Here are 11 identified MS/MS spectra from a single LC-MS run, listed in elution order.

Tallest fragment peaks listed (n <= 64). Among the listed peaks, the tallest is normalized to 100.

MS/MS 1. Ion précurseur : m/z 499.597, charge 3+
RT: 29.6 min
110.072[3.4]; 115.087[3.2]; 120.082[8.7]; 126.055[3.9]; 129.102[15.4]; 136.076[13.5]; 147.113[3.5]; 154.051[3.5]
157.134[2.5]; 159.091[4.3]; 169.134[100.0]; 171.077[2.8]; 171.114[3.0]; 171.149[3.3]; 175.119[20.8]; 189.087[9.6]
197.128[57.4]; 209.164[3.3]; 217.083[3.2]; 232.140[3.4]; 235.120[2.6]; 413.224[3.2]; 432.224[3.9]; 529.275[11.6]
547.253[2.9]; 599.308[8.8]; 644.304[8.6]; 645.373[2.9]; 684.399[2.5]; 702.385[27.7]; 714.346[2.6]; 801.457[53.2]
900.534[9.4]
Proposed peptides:
1. RAGGAWLAANPAEGR (prob. 90%)
Calculated mass: 1495.7644 Da; Measured neutral mass: 1495.769 Da
Annotation: 159.091 -> imm W, 175.119 -> y(1), 232.140 -> y(2), 413.224 -> b(5), 432.224 -> y(4), 529.275 -> y(5), 599.308 -> b(6), 714.346 -> y(7)

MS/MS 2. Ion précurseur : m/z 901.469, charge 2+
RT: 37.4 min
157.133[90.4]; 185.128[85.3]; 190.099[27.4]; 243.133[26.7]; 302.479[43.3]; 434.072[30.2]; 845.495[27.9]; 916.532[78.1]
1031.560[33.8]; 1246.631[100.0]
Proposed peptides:
1. AIIEESQDAAEGTLARK (prob. 90%)
Calculated mass: 1800.9218 Da; Measured neutral mass: 1800.923 Da
Annotation: 157.133 -> a(2), 185.128 -> b(2), 845.495 -> y(8), 916.532 -> y(9), 1031.560 -> y(10)

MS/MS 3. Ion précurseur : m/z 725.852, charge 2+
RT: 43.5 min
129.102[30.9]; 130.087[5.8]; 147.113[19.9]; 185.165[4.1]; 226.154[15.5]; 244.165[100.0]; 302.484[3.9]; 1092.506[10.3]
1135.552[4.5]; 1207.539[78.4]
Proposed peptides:
1. DRFWTGVTEDPK (prob. 90%)
Calculated mass: 1449.6888 Da; Protein: Isoleucine--tRNA ligase (ileS, A0ACD4BAE7); Measured neutral mass: 1449.689 Da
Annotation: 129.102 -> y(1)-H2O, 130.087 -> y(1)-NH3, 147.113 -> y(1), 226.154 -> y(2)-H2O, 244.165 -> y(2), 1092.506 -> b(9), 1207.539 -> b(10)

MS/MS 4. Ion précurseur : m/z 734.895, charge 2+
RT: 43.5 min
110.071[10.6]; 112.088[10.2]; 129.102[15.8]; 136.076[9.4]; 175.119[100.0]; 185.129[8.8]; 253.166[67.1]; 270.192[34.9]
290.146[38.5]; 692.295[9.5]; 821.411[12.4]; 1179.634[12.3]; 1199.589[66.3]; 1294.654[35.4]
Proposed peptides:
1. LRPEQLIEAEDR (prob. 90%)
Calculated mass: 1467.7682 Da; Measured neutral mass: 1467.775 Da
Annotation: 112.088 -> imm R-NH3, 175.119 -> y(1), 253.166 -> b(2)-NH3, 270.192 -> b(2), 290.146 -> y(2), 1179.634 -> b(10), 1199.589 -> y(10), 1294.654 -> b(11)

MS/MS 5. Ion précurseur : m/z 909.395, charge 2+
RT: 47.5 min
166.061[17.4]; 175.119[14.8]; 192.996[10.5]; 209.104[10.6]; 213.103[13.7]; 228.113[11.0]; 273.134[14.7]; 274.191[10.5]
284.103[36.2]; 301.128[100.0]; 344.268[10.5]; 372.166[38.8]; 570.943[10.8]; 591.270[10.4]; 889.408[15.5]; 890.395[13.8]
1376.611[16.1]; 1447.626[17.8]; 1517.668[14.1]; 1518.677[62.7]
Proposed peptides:
1. YHAAEIEDWDEFHR (prob. 90%)
Calculated mass: 1816.7805 Da; Measured neutral mass: 1816.775 Da
Annotation: 175.119 -> y(1), 209.104 -> int. HA, 273.134 -> a(2), 301.128 -> b(2), 372.166 -> b(3), 889.408 -> y(6), 1517.668 -> y(12)

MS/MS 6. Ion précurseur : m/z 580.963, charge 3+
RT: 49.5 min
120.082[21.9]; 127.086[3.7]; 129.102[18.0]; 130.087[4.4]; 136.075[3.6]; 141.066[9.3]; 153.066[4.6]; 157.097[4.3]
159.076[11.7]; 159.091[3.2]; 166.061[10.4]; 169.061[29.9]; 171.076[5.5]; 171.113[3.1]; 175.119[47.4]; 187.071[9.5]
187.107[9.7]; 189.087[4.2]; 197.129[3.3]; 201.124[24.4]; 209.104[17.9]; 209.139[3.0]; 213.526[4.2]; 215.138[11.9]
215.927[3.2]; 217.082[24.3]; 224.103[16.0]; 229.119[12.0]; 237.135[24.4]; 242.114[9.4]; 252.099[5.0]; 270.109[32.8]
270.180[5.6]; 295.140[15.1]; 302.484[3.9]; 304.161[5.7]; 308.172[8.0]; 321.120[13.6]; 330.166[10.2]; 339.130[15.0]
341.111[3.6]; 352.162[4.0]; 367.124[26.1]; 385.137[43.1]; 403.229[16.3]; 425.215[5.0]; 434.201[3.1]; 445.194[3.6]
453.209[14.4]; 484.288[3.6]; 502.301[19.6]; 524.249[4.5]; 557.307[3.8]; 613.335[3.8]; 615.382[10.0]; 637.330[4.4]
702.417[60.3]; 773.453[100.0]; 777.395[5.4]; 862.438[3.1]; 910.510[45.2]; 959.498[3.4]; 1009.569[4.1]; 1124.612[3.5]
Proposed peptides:
1. EGTDLTDVHASIVVER (prob. 99%)
Calculated mass: 1739.8690 Da; Protein: GTPase Era (era, A0AAD4A0A9); Measured neutral mass: 1739.867 Da
Annotation: 159.076 -> a(2), 169.061 -> b(2)-H2O, 175.119 -> y(1), 187.071 -> b(2), 189.087 -> int. TD-CO, 197.129 -> int. LT-H2O, 201.124 -> int. SI, 209.104 -> int. HA, 209.139 -> int. VH-CO, 215.138 -> int. LT, 217.082 -> int. TD, 229.119 -> int. DL, 237.135 -> int. VH, 270.109 -> b(3)-H2O, 304.161 -> y(2), 308.172 -> int. VHA, 330.166 -> int. TDL, 352.162 -> int. DVH, 385.137 -> b(4)-H2O, 403.229 -> y(3), 445.194 -> int. DLTD, 453.209 -> int. TDVH, 484.288 -> y(4)-H2O, 502.301 -> y(4), 613.335 -> y(11) 2+, 615.382 -> y(5), 702.417 -> y(6), 773.453 -> y(7), 910.510 -> y(8), 1009.569 -> y(9), 1124.612 -> y(10)

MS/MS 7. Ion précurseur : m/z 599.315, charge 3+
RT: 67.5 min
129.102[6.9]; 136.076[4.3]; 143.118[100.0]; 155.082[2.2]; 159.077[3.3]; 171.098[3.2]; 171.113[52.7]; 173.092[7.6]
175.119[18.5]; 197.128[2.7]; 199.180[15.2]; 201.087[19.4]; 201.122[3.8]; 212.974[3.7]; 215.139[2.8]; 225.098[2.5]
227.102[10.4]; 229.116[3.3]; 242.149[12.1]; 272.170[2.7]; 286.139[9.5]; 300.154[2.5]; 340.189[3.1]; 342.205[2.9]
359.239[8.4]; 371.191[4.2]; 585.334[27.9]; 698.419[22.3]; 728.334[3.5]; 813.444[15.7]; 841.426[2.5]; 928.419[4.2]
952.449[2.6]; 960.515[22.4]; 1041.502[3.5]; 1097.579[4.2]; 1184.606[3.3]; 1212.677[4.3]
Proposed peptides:
1. AVAELGASHFDIPEAIR (prob. 99%)
Calculated mass: 1794.9264 Da; Measured neutral mass: 1794.923 Da
Annotation: 143.118 -> a(2), 159.077 -> int. AS, 171.113 -> b(2), 173.092 -> int. AE-CO, 175.119 -> y(1), 201.087 -> int. AE, 201.122 -> int. DI-CO, 225.098 -> int. SH, 227.102 -> int. PE, 229.116 -> int. DI, 242.149 -> b(3), 300.154 -> int. VAE, 340.189 -> int. IPE, 359.239 -> y(3), 371.191 -> b(4), 585.334 -> y(5), 698.419 -> y(6), 813.444 -> y(7), 960.515 -> y(8), 1097.579 -> y(9), 1184.606 -> y(10)

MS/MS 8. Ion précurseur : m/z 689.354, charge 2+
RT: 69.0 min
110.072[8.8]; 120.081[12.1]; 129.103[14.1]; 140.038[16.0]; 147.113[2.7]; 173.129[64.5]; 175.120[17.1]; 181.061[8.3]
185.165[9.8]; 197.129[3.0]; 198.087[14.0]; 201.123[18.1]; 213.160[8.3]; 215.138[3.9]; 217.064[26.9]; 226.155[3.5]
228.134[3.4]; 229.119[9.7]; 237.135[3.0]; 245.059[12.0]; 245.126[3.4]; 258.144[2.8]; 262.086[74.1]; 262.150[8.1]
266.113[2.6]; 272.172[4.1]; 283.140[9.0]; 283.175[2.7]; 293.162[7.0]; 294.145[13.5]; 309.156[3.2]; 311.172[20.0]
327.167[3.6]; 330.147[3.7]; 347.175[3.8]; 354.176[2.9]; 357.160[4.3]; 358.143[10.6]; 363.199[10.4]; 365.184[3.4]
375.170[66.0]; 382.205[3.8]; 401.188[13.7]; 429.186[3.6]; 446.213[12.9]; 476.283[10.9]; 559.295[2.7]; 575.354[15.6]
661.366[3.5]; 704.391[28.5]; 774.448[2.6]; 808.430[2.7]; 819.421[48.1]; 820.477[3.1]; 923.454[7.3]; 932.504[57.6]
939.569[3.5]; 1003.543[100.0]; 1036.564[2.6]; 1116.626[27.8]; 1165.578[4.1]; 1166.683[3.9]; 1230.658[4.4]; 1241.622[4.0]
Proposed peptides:
1. M[+15.9949]NLALDEVLTSR (prob. 99%)
Calculated mass: 1376.6970 Da; Measured neutral mass: 1376.693 Da
Annotation: 175.120 -> y(1), 197.129 -> int. LT-H2O, 198.087 -> b(2)-CH4SO, 201.123 -> int. LD-CO, 215.138 -> int. LT, 228.134 -> int. NL, 229.119 -> int. LD, 245.059 -> b(2)-NH3, 245.126 -> y(2)-NH3, 262.086 -> b(2), 262.150 -> y(2), 311.172 -> b(3)-CH4SO, 347.175 -> a(3), 357.160 -> b(3)-H2O, 358.143 -> b(3)-NH3, 363.199 -> y(3), 375.170 -> b(3), 429.186 -> b(4)-NH3, 446.213 -> b(4), 476.283 -> y(4), 559.295 -> b(5), 575.354 -> y(5), 704.391 -> y(6), 819.421 -> y(7), 932.504 -> y(8), 1003.543 -> y(9), 1116.626 -> y(10), 1230.658 -> y(11)
Further peaks fit a co-eluting peptide: IVELDFATSVQR, 2+, precursor 689.37. Ions: 213.160 -> b(2), 661.366 -> y(6), 808.430 -> y(7), 923.454 -> y(8), 1165.578 -> y(10)

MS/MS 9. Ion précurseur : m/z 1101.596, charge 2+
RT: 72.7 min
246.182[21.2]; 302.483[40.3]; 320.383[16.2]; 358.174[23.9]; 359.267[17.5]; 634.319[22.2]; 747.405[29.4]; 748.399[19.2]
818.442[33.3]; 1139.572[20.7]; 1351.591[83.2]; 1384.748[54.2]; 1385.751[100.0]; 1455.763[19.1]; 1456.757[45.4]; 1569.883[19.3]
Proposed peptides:
1. KGGDYLLAPTHEEAFTLLVK (prob. 90%)
Calculated mass: 2201.1732 Da; Measured neutral mass: 2201.177 Da
Annotation: 246.182 -> y(2), 358.174 -> b(4), 359.267 -> y(3), 634.319 -> b(6), 747.405 -> b(7), 818.442 -> b(8), 1384.748 -> y(12)

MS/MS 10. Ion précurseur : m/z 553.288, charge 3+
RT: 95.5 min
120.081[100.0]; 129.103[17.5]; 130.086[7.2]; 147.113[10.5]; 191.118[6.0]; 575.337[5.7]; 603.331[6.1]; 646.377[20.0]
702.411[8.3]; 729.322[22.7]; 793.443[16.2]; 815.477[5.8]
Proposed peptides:
1. MKTFDELFAELSVK (prob. 90%)
Calculated mass: 1656.8433 Da; Protein: Phosphoribosyl-ATP diphosphatase (NMQ05_08885, A0ACD4BB23); Measured neutral mass: 1656.842 Da
Annotation: 120.081 -> imm F, 129.103 -> y(1)-H2O, 130.086 -> y(1)-NH3, 147.113 -> y(1), 575.337 -> y(5), 646.377 -> y(6), 793.443 -> y(7)

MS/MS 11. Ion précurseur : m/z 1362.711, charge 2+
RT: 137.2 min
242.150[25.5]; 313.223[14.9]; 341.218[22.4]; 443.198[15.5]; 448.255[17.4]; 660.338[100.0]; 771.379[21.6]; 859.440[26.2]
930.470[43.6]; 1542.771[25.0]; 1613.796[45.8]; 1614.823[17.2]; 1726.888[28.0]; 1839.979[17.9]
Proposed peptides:
1. GLAVVSDDGALIAAIDEALAAQPDVMAK (prob. 90%)
Calculated mass: 2723.4051 Da; Protein: Aspartyl/glutamyl-tRNA(Asn/Gln) amidotransferase subunit B (gatB, A0AAJ5VEL0); Measured neutral mass: 2723.407 Da
Annotation: 242.150 -> b(3), 313.223 -> a(4), 341.218 -> b(4), 443.198 -> int. PDVM, 448.255 -> y(4), 660.338 -> y(6), 771.379 -> y(7)-NH3, 859.440 -> y(8), 930.470 -> y(9), 1542.771 -> y(15), 1613.796 -> y(16), 1726.888 -> y(17), 1839.979 -> y(18)

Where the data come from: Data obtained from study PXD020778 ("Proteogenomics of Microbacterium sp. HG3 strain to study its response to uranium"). In terms of species, the sample is from Microbacterium sp. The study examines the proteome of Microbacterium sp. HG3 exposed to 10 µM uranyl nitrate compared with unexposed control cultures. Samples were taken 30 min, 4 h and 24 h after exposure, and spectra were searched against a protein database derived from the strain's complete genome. Conditions of this sample: strain: HG3. For digestion, trypsin was used. Instrument for these spectra: Q Exactive HF.